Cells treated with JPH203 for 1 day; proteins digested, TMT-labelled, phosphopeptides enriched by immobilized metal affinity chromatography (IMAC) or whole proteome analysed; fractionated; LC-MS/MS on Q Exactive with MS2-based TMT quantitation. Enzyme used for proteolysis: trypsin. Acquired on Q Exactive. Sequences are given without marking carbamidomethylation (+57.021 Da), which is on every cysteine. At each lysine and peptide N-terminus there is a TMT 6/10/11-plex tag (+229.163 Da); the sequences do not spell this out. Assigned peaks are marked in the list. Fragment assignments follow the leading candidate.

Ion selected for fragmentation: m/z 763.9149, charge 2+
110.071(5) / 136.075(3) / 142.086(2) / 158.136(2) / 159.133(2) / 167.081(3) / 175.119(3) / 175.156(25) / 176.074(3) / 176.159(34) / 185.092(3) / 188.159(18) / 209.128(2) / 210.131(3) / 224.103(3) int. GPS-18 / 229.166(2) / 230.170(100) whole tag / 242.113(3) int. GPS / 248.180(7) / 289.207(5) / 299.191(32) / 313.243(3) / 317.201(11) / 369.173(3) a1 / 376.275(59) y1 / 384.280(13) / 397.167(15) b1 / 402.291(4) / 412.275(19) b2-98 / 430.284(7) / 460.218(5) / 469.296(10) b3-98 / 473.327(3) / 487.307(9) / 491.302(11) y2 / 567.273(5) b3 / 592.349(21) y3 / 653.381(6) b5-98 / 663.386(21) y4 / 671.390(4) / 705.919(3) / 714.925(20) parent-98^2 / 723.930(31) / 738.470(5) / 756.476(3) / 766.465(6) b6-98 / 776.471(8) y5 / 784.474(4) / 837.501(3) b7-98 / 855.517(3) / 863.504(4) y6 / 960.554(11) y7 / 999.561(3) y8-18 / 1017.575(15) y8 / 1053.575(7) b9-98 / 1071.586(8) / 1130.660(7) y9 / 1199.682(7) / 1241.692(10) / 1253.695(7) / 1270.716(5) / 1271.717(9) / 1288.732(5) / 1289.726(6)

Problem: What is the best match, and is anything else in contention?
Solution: S(+79.97)LGPSLATDK (confidence 99%)

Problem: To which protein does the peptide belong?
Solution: Thioredoxin-related transmembrane protein 1 (TMX1, Q9H3N1), residues 270 to 279.

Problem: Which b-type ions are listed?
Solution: b1 and b3.

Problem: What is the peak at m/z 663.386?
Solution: The m/z 663.386 peak is y4, meaning the last 4 residues (ATDK), charge 1+.